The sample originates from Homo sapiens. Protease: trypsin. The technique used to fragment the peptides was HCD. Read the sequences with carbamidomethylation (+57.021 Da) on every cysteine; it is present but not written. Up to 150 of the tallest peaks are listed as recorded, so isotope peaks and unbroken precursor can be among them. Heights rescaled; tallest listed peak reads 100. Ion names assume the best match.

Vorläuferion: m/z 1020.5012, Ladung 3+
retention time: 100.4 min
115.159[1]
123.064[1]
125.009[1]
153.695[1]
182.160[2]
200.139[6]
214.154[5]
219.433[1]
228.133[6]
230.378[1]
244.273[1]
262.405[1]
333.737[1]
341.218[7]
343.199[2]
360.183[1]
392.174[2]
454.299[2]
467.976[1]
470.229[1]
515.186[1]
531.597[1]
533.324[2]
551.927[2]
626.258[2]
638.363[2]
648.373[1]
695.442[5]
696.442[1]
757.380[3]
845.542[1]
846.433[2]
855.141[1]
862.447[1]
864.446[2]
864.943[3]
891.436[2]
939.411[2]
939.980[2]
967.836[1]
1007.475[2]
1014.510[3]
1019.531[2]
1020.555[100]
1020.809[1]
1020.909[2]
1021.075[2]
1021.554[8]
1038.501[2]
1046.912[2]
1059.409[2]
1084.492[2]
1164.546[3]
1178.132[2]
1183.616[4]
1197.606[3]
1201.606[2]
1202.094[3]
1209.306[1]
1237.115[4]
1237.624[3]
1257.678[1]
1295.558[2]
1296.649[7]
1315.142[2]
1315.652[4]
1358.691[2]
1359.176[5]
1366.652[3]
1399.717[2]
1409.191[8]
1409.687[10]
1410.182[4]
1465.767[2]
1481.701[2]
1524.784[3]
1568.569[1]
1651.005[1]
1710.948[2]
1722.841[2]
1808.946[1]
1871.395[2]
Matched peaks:
ion	m/z
y7	891.436
y8	1038.501
y11	1366.652
y12	1481.701
y14	1722.841
y20++	1201.606
y21++	1237.115
y23++	1315.142
y24++	1358.691
y25++	1409.191
b14	1465.767
b25++	1399.717
y2-NH3++	123.064
b5-H2O	470.229
b12-NH3	1183.616
b22-H2O++	1197.606
precursor-H2O+++	1014.510
int. QVL	341.218
y21++ M+1	1237.624
y23++ M+1	1315.652
y25++ M+1	1409.687
y25++ M+2	1410.182
Peptide candidates: {"Q[Deamidated]LTSGVAMAQVLHQIDAAWFNESWLSR": "fair, 65%", "QLTSGVAMAQVLHQIDAAWFNESWLSR via the M+1 peak": "speculative, 20%"}
Protein: Protein Hook homolog 1 (HOOK1, Q9UJC3); Residues: 36-62